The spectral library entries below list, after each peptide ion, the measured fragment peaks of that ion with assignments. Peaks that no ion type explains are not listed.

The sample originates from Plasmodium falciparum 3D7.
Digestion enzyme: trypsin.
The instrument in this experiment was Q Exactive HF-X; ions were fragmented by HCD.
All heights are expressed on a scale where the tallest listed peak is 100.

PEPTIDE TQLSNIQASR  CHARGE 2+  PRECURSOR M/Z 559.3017
84.045 | 10% = immonium Q-17
86.097 | 65% = immonium L/I
87.056 | 23% = immonium N
230.114 | 100% = b2
333.186 | 10% = y3
343.196 | 10% = b3
444.216 | 9% = y4-17
461.244 | 23% = y4
574.330 | 15% = y5
688.367 | 15% = y6
775.409 | 77% = y7
888.489 | 93% = y8
Confidence in the match: firm, 99%

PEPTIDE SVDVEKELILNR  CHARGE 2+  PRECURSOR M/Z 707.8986
159.113 | 80% = a2
302.135 | 100% = b3
402.246 | 20% = y3
515.326 | 15% = y4
605.842 | 11% = y10-18^2+
614.852 | 21% = y10^2+
628.412 | 36% = y5
757.461 | 44% = y6
885.546 | 46% = y7
1013.545 | 16% = b9
1014.582 | 47% = y8
1228.682 | 28% = y10
Confidence in the match: firm, 99%

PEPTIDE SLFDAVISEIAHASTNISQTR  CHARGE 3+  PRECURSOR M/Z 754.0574
171.114 | 2% = internal-AV
173.129 | 100% = a2
175.120 | 5% = y1
183.115 | 4% = b2-18
187.071 | 3% = internal-DA
201.124 | 43% = b2
235.108 | 7% = internal-FD-28
263.103 | 18% = internal-FD
286.140 | 8% = internal-DAV
334.140 | 24% = internal-FDA
387.197 | 4% = y3-17
401.202 | 4% = internal-SEIA
433.211 | 8% = internal-FDAV
447.228 | 5% = internal-LFDA
463.219 | 6% = b4
491.259 | 11% = y4
516.249 | 6% = b5-18
534.259 | 6% = b5
557.786 | 6% = y10^2+
593.306 | 5% = y11^2+
605.335 | 3% = a6
615.309 | 4% = b6-18
633.320 | 5% = b6
649.839 | 3% = y12^2+
718.382 | 6% = y6
757.885 | 18% = y14^2+
814.427 | 25% = y15^2+
863.958 | 16% = y16^2+
899.476 | 13% = y17^2+
906.468 | 25% = y8
956.993 | 15% = y18^2+
977.500 | 31% = y9
1022.013 | 4% = y19-17^2+
1030.526 | 20% = y19^2+
1114.558 | 29% = y10
1185.599 | 26% = y11
1298.674 | 7% = y12
1427.734 | 3% = y13
1514.761 | 11% = y14
Confidence in the match: firm, 99%